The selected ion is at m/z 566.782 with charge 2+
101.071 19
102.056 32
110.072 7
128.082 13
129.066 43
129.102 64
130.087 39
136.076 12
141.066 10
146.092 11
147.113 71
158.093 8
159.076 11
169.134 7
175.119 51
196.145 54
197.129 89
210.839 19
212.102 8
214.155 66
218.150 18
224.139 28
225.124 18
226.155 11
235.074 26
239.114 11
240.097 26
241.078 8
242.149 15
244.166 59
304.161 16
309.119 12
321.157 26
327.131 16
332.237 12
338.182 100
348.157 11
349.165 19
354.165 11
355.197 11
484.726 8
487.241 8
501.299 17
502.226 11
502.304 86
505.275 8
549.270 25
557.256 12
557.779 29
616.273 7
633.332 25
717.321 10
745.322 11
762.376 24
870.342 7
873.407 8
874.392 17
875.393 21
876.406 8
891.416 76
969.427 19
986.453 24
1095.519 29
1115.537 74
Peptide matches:
#1 QLEEQRSDK | near certain
Modified residues: none
Molecular formula: C45H77N15O19
Backbone bonds with an ion: 5 of 8
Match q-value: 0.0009
Protein match: Translation initiation factor IF-2 (infB, P17889)
Position in protein: 489-497
Organism: Bacillus subtilis
Neutral mass: 1131.549 Da
Stretches of unproven order: Q1-L2, R6-D8
Annotated peaks: 891.416 = y7, 147.113 = y1, 214.155 = a2, 129.102 = y1-H2O, 130.087 = y1-NH3, 102.056 = Imm-E, 557.779 = parent-H2O²⁺, 224.139 = b2-H2O, 633.332 = y5, 762.376 = y6, 986.453 = b8, 101.071 = a1, 969.427 = b8-NH3, 225.124 = b2-NH3, 874.392 = y7-NH3, 242.149 = b2, 354.165 = b3-NH3, 505.275 = y4, 873.407 = y7-H2O, 484.726 = b8-H2O²⁺

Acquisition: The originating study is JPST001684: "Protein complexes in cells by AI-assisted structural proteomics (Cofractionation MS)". The sample originates from Bacillus subtilis subsp. subtilis str. 168. Sample details: strain: 168. The proteins underwent trypsin digestion. Spectra from Q Exactive.